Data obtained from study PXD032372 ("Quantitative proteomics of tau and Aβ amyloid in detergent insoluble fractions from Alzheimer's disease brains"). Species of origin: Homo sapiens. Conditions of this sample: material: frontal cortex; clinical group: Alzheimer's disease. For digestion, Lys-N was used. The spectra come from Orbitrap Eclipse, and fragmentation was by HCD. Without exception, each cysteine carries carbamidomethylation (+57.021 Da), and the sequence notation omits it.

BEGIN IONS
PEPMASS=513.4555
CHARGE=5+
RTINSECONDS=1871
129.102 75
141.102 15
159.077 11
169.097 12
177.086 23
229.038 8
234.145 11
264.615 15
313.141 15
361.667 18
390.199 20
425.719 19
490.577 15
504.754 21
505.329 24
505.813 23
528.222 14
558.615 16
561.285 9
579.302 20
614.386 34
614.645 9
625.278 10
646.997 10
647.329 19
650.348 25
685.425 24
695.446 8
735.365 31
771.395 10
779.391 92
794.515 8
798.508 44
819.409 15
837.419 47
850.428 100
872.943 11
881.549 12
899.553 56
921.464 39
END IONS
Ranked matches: {"KHM[+15.9949]DPPPAPVQDRSPSPRHPDVS": "60%", "other": "40%"}
Matched peaks:
264.615 → b(4)++
313.141 → b(5)++
361.667 → b(6)++
528.222 → b(4)
558.615 → y(15)+++
614.645 → y(17)+++
625.278 → b(5)
646.997 → y(18)+++
647.329 → y(18)+++ isotope
837.419 → y(15)++
872.943 → y(16)++
921.464 → y(17)++